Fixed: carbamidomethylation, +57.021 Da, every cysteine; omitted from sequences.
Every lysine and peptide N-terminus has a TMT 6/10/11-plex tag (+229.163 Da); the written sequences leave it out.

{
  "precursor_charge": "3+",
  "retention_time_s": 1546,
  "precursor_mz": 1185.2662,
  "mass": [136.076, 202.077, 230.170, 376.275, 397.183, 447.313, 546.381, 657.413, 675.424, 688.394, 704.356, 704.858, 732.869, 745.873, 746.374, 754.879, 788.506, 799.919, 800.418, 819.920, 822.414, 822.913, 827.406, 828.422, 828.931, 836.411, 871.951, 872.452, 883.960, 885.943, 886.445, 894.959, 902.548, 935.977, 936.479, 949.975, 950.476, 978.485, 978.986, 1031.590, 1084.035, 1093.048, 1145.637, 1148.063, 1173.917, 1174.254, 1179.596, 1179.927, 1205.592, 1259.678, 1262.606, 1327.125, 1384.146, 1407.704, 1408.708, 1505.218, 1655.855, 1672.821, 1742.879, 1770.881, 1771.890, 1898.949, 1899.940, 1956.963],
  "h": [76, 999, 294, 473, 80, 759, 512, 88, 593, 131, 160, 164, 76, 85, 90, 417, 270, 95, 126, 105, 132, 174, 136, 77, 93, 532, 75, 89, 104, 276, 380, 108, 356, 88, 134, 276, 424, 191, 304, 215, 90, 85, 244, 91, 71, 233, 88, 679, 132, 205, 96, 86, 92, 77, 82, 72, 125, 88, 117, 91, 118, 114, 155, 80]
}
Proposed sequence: SSQRPTAYGTETYVQGPNQNNENLEVAK
Conf.: 99%
Other contenders: n/a
Chemical formula: C146[13C]8H243N41[15N]2O53 | Monoisotopic mass: 3552.7850 Da | Bond coverage: 17 of 27 | From protein: N-acetylmuramoyl-L-alanine amidase (EU348_12515, A0A411DU74) | Protein positions: 97-124 | Measured neutral mass: 3552.777 Da | Peptide ends: one end was not made by the enzyme
Explained peaks: 136.076 = imm(Y); 230.170 = tag ion; 376.275 = y1; 397.183 = internal-QGPN; 447.313 = y2; 546.381 = y3; 657.413 = y4-H2O; 675.424 = y4; 688.394 = b4; 704.356 = b11^2; 704.858 = b11^2 13C; 745.873 = b12-H2O^2; 746.374 = b12-NH3^2; 754.879 = b12^2; 788.506 = y5; 799.919 = y12^2; 800.418 = y12^2 13C; 819.920 = y13-NH3^2; 827.406 = b13-H2O^2; 836.411 = b13^2; 885.943 = b14^2; 886.445 = b14^2 13C; 902.548 = y6; 949.975 = b15^2; 950.476 = b15^2 13C; 978.485 = b16^2; 978.986 = b16^2 13C; 1031.590 = y7; 1084.035 = b18^2; 1145.637 = y8; 1148.063 = b19^2; 1179.596 = precursor-NH3^3; 1259.678 = y9; 1407.704 = b11; 1408.708 = b11 13C; 1655.855 = y13; 1742.879 = a14; 1770.881 = b14; 1771.890 = b14 13C; 1898.949 = b15; 1899.940 = b15 13C

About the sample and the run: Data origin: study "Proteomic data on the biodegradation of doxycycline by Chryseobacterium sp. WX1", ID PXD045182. The sample originates from Chryseobacterium sp. P567. Recorded for this sample: strain: WX1; material: cells; time: 24 h; medium: doxycycline degradation medium. Enzyme: trypsin. Recorded with HCD fragmentation (instrument: Orbitrap Exploris 480).